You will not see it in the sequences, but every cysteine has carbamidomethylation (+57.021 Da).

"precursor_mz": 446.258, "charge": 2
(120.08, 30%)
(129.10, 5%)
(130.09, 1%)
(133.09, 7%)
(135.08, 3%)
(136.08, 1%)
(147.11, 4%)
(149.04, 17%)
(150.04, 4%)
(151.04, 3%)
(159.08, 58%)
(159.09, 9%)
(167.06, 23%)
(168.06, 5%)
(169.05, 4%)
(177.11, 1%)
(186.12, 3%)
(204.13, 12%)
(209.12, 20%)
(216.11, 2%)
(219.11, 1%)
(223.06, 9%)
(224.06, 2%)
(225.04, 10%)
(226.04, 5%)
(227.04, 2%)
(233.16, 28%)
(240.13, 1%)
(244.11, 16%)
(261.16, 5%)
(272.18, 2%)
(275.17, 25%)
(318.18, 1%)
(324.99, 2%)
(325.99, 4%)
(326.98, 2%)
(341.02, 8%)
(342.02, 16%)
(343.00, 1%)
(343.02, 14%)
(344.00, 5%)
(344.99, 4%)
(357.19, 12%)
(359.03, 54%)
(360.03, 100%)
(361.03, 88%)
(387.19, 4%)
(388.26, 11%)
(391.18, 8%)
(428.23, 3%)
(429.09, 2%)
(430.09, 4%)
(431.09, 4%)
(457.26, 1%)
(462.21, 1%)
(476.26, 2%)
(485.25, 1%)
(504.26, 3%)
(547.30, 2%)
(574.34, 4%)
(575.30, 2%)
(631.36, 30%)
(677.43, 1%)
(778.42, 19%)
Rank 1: IFGWLAGK
Reliability: firm, 99%
Close rivals: none found
Cleavages seen: 7 of 7
Measured neutral mass: 890.501 Da
Ion assignments: imm F = 120.08, y1-18 = 129.10, y1-17 = 130.09, y1 = 147.11, imm W = 159.09, y2-18 = 186.12, y2 = 204.13, a2 = 233.16, b2 = 261.16, y3 = 275.17, b3 = 318.18, int(GWL) = 357.19, y4 = 388.26, int(FGW) = 391.18, int(GWLA) = 428.23, a4 = 476.26, b4 = 504.26, y5 = 574.34, y6 = 631.36, y7 = 778.42

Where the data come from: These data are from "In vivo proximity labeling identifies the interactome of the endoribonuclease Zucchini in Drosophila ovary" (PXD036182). Taxonomy: Drosophila melanogaster. Digestion was done with trypsin. Acquisition details: instrument Orbitrap Eclipse, fragmentation HCD.